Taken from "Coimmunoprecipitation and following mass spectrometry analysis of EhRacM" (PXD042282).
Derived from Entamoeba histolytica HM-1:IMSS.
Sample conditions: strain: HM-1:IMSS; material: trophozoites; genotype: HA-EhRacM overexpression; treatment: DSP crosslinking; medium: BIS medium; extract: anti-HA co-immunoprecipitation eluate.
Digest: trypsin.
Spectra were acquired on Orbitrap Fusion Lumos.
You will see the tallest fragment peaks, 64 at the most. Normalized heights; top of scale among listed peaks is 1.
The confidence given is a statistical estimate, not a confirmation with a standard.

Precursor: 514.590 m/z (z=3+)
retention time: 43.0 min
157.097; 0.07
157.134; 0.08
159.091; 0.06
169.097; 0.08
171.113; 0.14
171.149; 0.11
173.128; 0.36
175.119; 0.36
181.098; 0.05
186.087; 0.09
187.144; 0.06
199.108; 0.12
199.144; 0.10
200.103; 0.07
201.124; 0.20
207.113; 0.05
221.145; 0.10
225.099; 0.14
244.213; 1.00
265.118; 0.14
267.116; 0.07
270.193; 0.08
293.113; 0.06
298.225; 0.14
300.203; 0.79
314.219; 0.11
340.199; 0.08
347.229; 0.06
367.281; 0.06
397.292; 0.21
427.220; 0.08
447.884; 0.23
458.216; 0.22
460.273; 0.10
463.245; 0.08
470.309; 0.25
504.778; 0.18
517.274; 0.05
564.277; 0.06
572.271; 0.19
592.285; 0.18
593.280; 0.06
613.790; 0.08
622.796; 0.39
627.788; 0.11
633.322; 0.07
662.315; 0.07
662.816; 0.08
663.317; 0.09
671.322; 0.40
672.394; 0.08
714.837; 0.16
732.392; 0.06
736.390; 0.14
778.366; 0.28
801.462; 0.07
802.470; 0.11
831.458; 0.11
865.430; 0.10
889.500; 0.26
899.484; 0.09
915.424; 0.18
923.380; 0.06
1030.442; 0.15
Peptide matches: {"ISPTLDHWEC[Carbamidomethyl]KR": "99%"}
Modifications: carbamidomethylation on C10
Share of listed intensity explained: 38%
Bonds covered: 9 of 11
Species: Entamoeba histolytica
Precursor neutral mass: 1540.748 Da
Peak assignments: immonium W = 159.091, a2 = 173.128, y1 = 175.119, b2 = 201.124, PTLD internal = 427.220, y10 3+ = 447.884, y6 2+ = 458.216, y3 = 463.245, PTLDH internal = 564.277, y8 2+ = 572.271, y4 = 592.285, y9-H2O 2+ = 613.790, y9 2+ = 622.796, y10-H2O 2+ = 662.315, y10-H2O 2+ isotope = 662.816, y10-H2O 2+ 2nd isotope = 663.317, y10 2+ = 671.322, y11 2+ = 714.837, y5 = 778.366, y6 = 915.424